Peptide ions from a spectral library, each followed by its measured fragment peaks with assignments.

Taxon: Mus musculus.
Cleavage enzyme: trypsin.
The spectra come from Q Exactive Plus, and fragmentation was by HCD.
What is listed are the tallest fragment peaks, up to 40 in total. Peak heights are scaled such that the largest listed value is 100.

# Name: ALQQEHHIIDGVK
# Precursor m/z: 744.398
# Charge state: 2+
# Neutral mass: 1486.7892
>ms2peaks
110.071 : 15 (immonium H), 129.102 : 29 (y1-H2O), 130.086 : 28 (y1-NH3)
133.043 : 63, 136.076 : 14, 147.112 : 43 (y1)
157.108 : 13, 157.133 : 24 (a2), 175.119 : 100
201.123 : 22, 228.133 : 51, 242.150 : 13
246.182 : 14 (y2), 255.108 : 17, 272.134 : 98
286.150 : 37, 303.203 : 37 (y3), 341.217 : 41
371.137 : 19, 418.229 : 19 (y4), 441.288 : 14
531.311 : 18 (y5), 571.415 : 51, 602.299 : 18
621.811 : 22 (b11²⁺), 643.340 : 20 (y11-H2O²⁺), 643.829 : 25 (y11-NH3²⁺)
644.396 : 15 (y6), 674.297 : 58, 726.443 : 27
735.347 : 50, 781.452 : 19 (y7), 844.399 : 54 (b7)
918.512 : 21 (y8), 957.487 : 19 (b8), 1002.479 : 16
1047.543 : 16 (y9), 1099.523 : 54, 1185.595 : 20 (b10)
1215.590 : 86
Match confidence: 99%